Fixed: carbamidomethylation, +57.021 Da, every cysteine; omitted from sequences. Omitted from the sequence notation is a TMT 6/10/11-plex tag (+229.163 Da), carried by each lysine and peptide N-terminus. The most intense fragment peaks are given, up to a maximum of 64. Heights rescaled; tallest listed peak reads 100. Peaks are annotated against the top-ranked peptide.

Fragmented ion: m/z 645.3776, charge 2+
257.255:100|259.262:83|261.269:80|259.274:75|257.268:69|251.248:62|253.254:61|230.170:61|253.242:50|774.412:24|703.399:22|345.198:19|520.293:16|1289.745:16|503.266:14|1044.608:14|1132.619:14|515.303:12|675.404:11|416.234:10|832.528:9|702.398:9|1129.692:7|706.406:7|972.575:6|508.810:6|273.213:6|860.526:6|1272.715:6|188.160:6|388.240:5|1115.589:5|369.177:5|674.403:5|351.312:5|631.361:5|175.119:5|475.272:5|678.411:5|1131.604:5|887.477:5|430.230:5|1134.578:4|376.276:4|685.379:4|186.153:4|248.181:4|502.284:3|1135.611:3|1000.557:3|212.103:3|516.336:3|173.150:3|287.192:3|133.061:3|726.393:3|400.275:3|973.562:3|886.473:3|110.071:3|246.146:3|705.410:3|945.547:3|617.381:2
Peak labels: 133.06 [y1 +N], 246.15 [y2 +I], 430.23 [y4 +PS], 345.20 [b1 +D], 416.23 [b2 +A], 503.27 [b3 +S], 860.53 [b4 +K], 1044.61 [b6 +PS], 388.24 [a2], 475.27 [a3], 832.53 [a4], 1289.75 [precursor], 230.17 [whole tag]
Suggested sequence: DASKPSIN (0.90)
Precursor mass error: +1.1 ppm | Explained intensity: 17% | Cleavages seen: 6 of 7 | Source protein: Lysosomal dipeptide transporter MFSD1 (MGAL_10B081149, A0A8B6FT77) | Position in protein: 447-454 | Taxon: Mytilus galloprovincialis

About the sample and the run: The analysed material came from Mytilus galloprovincialis. Recorded for this sample: material: oocytes; multiplexed conditions: seawater control, DMSO 1.5 M, ethylene glycol 1.5 M, each cryoprotectant with flash freezing or monitored slow freezing; fraction: 4. Enzyme: trypsin. Analysis was carried out on LTQ Orbitrap Elite.